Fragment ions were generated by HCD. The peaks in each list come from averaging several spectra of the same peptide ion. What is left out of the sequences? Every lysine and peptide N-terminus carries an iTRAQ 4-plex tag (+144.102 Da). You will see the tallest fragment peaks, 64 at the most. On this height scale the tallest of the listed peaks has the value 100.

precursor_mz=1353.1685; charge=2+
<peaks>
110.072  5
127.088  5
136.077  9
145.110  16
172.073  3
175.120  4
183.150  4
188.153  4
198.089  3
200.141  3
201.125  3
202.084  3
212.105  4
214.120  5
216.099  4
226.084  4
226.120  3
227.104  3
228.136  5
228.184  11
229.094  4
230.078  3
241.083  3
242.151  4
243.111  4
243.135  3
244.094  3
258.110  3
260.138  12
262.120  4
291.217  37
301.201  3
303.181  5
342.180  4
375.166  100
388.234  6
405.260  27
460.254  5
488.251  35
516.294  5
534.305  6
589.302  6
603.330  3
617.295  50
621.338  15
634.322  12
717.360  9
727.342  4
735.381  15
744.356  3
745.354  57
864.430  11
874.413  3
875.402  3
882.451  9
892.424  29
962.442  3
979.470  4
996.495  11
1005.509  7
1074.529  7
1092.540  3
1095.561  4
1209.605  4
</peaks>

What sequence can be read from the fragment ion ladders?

The precursor ion (m/z 1353.1685, charge 2+) has a neutral mass of 2704.322 Da.

y ions in order from the C-terminus, measured from water plus a proton (19.018):
y1 291.217: +272.199 = K(+144.10)
y2 405.260: +114.043 = N
y3 534.305: +129.045 = E
y4 621.338: +87.033 = S
y5 735.381: +114.043 = N
y6 882.451: +147.070 = F
y7 996.495: +114.044 = N
y8 1095.561: +99.066 = V
y9 1209.605: +114.044 = N
Subtract the last y ion from the whole peptide (MH+): 1495.72 = a stretch of undetermined residues

b ladder from the N-terminus, baseline proton = 1.007:
b1 260.138: +259.131 = D with the terminal +144.10
b2 375.166: +115.028 = D
b3 488.251: +113.085 = L/I
b4 617.295: +129.044 = E
b5 745.354: +128.059 = Q
b6 892.424: +147.070 = F
b7 1005.509: +113.085 = L/I
b8 1092.540: +87.031 = S

From b 1092.540, y 1209.605 and the neutral mass: 404.19 = a stretch of undetermined residues

Result: DDLEQFLS<gap 404.19>NVNFNSENK, incomplete where a mass is shown. I and L are not distinguished.

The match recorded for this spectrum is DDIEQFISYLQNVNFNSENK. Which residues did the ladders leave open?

- YLQ: calculated 404.206, observed 404.19
Its calculated mass is 2704.322 Da, and the precursor gives 2704.322.

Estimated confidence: 0.99
Peaks accounted for: Imm-Y (136.08), tag ion (145.11), int. IS (201.13), int. NS (202.08), int. NV (214.12), int. EN-CO (216.10), int. EN-H2O (226.08), int. LQ (242.15), int. QN (243.11), int. IE (243.14), int. EN (244.09), int. EQ (258.11), b1+ (260.14), int. NF (262.12), y1+ (291.22), int. QNV (342.18), b2+ (375.17), y2-NH3+ (388.23), y2+ (405.26), a3+ (460.25), b3+ (488.25), y3-H2O+ (516.29), y3+ (534.31), a4+ (589.30), y4-H2O+ (603.33), b4+ (617.30), y4+ (621.34), a5+ (717.36), b5-H2O+ (727.34), y5+ (735.38), b5+ (745.35), a6+ (864.43), b6-H2O+ (874.41), b6-NH3+ (875.40), y6+ (882.45), b6+ (892.42), y7-NH3+ (979.47), y7+ (996.50), b7+ (1005.51), b8-H2O+ (1074.53), b8+ (1092.54), y8+ (1095.56), y9+ (1209.61)